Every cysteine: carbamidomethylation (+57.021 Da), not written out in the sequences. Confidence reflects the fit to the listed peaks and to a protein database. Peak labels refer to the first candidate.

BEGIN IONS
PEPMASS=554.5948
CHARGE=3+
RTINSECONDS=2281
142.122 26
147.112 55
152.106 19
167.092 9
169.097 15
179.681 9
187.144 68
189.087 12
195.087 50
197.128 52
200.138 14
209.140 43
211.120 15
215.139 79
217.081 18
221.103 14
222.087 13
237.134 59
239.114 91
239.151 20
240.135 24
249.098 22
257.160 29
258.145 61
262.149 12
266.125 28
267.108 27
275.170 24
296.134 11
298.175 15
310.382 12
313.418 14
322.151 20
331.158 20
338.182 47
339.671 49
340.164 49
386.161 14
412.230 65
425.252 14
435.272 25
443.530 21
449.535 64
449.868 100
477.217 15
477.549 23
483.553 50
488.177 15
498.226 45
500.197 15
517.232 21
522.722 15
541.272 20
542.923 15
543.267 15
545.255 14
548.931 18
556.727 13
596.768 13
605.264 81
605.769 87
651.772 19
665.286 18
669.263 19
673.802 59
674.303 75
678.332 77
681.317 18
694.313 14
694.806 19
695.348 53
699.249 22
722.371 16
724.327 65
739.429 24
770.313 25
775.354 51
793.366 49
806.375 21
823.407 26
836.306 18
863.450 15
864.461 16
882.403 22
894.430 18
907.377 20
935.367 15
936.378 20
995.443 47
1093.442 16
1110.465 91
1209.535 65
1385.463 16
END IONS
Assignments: [(449.868, "y11+++ isotope"), (1110.465, "y9+"), (239.114, "internal TH"), (605.769, "y10++ isotope"), (605.264, "y10++"), (215.139, "b2+"), (678.332, "y5+"), (674.303, "y11++ isotope"), (187.144, "a2+"), (724.327, "y12++"), (1209.535, "y10+"), (412.230, "y3+"), (449.535, "y11+++"), (258.145, "y2-NH3+"), (673.802, "y11++"), (237.134, "internal HV"), (147.112, "y1+"), (197.128, "b2-H2O+"), (775.354, "y6-H2O+"), (339.671, "y5++"), (340.164, "internal TTH"), (793.366, "y6+"), (338.182, "internal THV"), (995.443, "y8+"), (498.226, "y8++"), (209.140, "internal HV-CO"), (257.160, "y2-H2O+"), (266.125, "internal HQ"), (267.108, "internal HE"), (275.170, "y2+"), (249.098, "internal HE-H2O"), (907.377, "y7-NH3+"), (541.272, "y4+"), (322.151, "internal TTH-H2O"), (331.158, "y5-NH3++"), (665.286, "y11-NH3++"), (1093.442, "y9-NH3+"), (211.120, "internal TH-CO"), (298.175, "b3-H2O+"), (694.313, "b12++"), (221.103, "internal TH-H2O"), (596.768, "y10-NH3++")]
Potential peptides:
1. LTTHVDAMDHEHQK (confidence 99%)
Formula: C69H108N22O24S; Theoretical neutral mass: 1660.7628 Da; Protein: Hemerythrin-like domain-containing protein (B9G79_01835, A0A1Z3N4Q9); Taxon: Bdellovibrio bacteriovorus; Precursor neutral mass: 1660.763 Da; Order not fixed by the main ion series: L1-T2, A7-M8

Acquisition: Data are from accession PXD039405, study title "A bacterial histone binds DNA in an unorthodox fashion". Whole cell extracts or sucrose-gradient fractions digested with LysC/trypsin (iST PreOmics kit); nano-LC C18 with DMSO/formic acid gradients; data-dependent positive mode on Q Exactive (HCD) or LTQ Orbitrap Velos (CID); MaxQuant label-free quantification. Sample conditions: organism: Bdellovibrio bacteriovorus; material: cells; extract: whole cell extract; method: Q Exactive, HCD, 120 min gradient. The protease here was trypsin. These are HCD spectra.